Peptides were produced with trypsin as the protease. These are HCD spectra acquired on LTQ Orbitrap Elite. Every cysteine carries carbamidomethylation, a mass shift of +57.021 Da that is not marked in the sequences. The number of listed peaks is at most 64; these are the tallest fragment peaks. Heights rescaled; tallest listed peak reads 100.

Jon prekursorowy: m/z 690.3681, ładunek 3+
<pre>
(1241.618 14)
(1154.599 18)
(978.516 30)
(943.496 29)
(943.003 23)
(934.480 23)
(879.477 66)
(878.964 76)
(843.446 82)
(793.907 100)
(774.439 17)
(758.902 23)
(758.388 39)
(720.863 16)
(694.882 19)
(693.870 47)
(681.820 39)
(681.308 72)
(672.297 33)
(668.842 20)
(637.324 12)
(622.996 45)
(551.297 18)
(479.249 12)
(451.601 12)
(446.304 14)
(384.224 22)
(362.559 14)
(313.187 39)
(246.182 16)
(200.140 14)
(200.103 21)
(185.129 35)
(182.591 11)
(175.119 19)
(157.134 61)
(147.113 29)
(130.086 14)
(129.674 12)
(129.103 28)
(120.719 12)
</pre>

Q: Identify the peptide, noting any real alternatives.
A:
1. LAQAVAEGANRVDNVDVTVK | very strong, 99%

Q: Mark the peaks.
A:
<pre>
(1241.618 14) ?
(1154.599 18) ?
(978.516 30) y19^2+
(943.496 29) ?
(943.003 23) y18^2+
(934.480 23) y18-NH3^2+
(879.477 66) ?
(878.964 76) y17^2+
(843.446 82) y16^2+
(793.907 100) y15^2+
(774.439 17) y7
(758.902 23) ?
(758.388 39) y14^2+
(720.863 16) ?
(694.882 19) ?
(693.870 47) y13^2+
(681.820 39) ?
(681.308 72) ?
(672.297 33) ?
(668.842 20) ?
(637.324 12) ?
(622.996 45) ?
(551.297 18) ?
(479.249 12) ?
(451.601 12) ?
(446.304 14) y4
(384.224 22) b4
(362.559 14) ?
(313.187 39) b3
(246.182 16) y2
(200.140 14) ?
(200.103 21) int AQ
(185.129 35) b2
(182.591 11) ?
(175.119 19) ?
(157.134 61) a2
(147.113 29) y1
(130.086 14) y1-NH3
(129.674 12) ?
(129.103 28) y1-H2O
(120.719 12) ?
</pre>

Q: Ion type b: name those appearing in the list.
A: b2, b3 and b4.

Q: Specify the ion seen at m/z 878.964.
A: The signal at m/z 878.964 is annotated y17^2+: the last 17 residues (AVAEGANRVDNVDVTVK), charge 2+.